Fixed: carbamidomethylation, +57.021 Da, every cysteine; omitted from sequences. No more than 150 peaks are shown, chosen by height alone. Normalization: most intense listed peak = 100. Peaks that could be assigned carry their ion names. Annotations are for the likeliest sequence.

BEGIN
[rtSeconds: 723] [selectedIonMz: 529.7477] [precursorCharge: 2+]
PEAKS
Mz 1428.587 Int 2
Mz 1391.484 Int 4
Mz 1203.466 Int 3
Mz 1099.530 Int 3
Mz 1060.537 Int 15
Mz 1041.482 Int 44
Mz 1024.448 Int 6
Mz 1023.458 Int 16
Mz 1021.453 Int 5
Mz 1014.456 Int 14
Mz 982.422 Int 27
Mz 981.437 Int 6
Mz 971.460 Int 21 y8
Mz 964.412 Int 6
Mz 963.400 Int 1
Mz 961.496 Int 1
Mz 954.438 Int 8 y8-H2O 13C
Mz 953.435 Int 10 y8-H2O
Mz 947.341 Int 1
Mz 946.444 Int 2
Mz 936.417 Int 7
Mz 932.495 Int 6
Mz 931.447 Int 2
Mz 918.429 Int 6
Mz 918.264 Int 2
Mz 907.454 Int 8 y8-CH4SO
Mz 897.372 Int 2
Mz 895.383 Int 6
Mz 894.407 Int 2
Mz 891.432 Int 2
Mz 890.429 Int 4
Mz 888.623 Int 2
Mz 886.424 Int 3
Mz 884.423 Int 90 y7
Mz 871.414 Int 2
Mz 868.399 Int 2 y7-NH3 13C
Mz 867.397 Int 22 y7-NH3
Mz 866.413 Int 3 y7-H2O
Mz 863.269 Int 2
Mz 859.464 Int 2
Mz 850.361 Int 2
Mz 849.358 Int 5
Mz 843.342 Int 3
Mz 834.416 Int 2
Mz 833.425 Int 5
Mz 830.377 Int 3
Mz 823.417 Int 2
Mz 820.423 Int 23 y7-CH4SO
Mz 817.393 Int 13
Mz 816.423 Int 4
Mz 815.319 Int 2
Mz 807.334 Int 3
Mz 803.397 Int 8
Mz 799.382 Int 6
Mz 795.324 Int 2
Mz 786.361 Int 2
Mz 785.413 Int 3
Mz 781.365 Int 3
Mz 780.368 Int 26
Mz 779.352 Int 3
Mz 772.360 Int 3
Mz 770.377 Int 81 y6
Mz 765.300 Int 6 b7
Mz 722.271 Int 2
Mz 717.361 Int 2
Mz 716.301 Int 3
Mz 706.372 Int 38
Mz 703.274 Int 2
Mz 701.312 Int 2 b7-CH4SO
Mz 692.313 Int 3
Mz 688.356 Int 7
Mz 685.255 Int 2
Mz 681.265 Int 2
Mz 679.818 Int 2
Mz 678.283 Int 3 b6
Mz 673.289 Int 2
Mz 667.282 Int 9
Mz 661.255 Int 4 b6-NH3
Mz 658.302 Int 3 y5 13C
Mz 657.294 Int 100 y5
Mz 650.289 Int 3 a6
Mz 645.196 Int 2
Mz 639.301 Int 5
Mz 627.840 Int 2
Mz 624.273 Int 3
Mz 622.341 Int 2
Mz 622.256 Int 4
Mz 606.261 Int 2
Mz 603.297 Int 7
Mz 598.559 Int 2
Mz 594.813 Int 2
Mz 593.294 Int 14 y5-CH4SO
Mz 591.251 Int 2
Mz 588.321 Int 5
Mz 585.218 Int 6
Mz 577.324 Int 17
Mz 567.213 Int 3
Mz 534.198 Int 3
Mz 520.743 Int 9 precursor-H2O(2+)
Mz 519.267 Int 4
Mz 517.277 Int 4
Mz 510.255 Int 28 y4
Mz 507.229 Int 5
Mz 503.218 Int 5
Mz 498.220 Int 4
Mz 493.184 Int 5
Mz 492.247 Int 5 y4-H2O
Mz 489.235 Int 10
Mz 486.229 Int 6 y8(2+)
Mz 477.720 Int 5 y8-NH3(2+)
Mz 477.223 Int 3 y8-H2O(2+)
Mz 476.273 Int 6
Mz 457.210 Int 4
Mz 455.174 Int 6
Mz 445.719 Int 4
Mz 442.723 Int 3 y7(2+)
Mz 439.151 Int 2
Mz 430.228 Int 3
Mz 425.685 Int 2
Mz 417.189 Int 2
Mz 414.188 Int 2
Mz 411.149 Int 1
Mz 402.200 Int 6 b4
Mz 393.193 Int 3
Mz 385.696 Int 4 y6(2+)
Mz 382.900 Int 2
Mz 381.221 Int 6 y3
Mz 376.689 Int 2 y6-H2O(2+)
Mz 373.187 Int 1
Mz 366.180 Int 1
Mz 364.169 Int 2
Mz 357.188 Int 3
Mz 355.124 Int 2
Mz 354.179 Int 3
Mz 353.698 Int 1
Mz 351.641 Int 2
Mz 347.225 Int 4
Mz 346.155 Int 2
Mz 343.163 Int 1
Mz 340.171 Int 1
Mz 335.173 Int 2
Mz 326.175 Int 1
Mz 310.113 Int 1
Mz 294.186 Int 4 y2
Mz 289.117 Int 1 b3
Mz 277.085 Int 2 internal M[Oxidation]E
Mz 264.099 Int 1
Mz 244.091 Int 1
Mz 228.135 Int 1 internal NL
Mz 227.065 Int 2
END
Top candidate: SSNLM[Oxidation]ESFK, probability 0.99
Matched intensity: 47%
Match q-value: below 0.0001
Observed mass: 1057.481 Da
Residues whose order the peaks leave open: F8-K9

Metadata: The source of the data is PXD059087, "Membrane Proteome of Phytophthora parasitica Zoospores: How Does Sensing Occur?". Species sampled: Phytophthora nicotianae. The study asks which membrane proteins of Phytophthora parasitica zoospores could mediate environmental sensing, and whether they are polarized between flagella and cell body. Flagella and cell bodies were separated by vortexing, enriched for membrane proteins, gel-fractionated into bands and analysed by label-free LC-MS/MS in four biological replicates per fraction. Sample details: material: zoospore flagella membrane fraction; time: zoospore stage; medium: V8 liquid medium, then 2% water agar for 7 days, zoospores released in water; extract: membrane-enriched (Mem-PER), SDS-PAGE gel band in-gel tryptic digest. Cleavage enzyme: trypsin. Acquisition instrument: timsTOF Pro.